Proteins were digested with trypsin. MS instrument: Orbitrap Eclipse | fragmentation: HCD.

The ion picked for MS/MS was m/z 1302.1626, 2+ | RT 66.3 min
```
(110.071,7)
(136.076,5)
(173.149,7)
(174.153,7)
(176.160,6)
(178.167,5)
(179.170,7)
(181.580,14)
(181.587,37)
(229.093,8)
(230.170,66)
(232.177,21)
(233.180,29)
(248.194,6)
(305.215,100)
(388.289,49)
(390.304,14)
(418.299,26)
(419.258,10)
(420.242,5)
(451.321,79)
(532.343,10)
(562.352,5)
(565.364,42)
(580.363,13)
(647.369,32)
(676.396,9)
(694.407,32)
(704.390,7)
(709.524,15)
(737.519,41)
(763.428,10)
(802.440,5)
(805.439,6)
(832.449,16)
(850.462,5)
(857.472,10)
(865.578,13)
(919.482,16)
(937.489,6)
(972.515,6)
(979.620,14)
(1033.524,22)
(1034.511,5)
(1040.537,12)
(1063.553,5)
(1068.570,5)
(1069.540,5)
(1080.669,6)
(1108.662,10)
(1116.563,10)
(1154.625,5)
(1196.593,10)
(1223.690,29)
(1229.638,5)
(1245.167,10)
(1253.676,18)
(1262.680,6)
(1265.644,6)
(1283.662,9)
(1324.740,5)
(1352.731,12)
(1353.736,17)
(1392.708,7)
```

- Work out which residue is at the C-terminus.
  K = lysine.

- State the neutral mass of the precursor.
  Multiplying (m/z − 1.00728) by 2 gives a neutral mass of 2602.311 Da.

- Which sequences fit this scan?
  [+304.2071]-K[+304.2071]QNEDEIS[+79.9663]NYENK[+304.2071]
Match confidence: 99%

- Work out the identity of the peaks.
  136.076 is immonium Y, 305.215 is tag ion, 451.321 is y1+, 565.364 is y2+, 676.396 is y3-H2O+, 694.407 is y3+, 709.524 is a1+, 737.519 is b1+, 857.472 is y4+, 865.578 is b2+, 979.620 is b3+, 1040.537 is y6-H3PO4+, 1080.669 is a4+, 1108.662 is b4+, 1223.690 is b5+, 1324.740 is a6+, 1352.731 is b6+, 1353.736 is b6+ 13C